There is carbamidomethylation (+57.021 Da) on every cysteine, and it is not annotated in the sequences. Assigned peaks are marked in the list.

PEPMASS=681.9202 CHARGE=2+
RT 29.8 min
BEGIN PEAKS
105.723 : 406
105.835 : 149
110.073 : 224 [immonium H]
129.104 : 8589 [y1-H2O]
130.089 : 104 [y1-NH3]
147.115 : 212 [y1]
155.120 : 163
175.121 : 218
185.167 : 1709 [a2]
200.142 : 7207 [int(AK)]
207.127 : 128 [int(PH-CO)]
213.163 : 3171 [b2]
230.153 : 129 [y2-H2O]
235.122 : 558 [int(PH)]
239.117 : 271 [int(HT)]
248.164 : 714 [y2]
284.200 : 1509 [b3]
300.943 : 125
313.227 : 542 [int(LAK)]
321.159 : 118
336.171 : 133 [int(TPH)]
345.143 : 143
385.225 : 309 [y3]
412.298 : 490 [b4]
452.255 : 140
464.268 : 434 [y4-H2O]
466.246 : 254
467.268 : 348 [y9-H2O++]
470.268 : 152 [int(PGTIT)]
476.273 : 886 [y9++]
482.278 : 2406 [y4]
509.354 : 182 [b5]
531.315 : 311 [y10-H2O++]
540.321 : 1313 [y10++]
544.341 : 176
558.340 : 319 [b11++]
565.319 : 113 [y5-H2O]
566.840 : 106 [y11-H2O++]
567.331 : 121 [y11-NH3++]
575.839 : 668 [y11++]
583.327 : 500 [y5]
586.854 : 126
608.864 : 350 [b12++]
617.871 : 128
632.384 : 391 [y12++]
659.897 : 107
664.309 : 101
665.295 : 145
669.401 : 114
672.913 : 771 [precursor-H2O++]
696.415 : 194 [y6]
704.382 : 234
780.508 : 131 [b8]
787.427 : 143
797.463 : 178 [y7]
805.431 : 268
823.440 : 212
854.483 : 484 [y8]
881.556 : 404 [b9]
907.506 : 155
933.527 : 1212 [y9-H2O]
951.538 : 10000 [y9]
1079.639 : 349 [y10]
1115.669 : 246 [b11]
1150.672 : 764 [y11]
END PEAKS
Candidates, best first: {"VLAKPGTITPHTK": "high"}
PTMs: none | Formula: C62H107N17O17 | Calculated monoisotopic mass: 1361.8031 Da | Error: +16.7 ppm | Matched intensity: 93% | Cleavages seen: 12 of 12 | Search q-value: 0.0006 | Peptide ends: one end was not made by the enzyme | Residues whose order the peaks leave open: none

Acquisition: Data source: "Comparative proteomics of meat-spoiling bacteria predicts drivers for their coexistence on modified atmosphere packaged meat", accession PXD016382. Protein digestion was performed with trypsin. The spectra come from Q Exactive HF-X, and fragmentation was by HCD.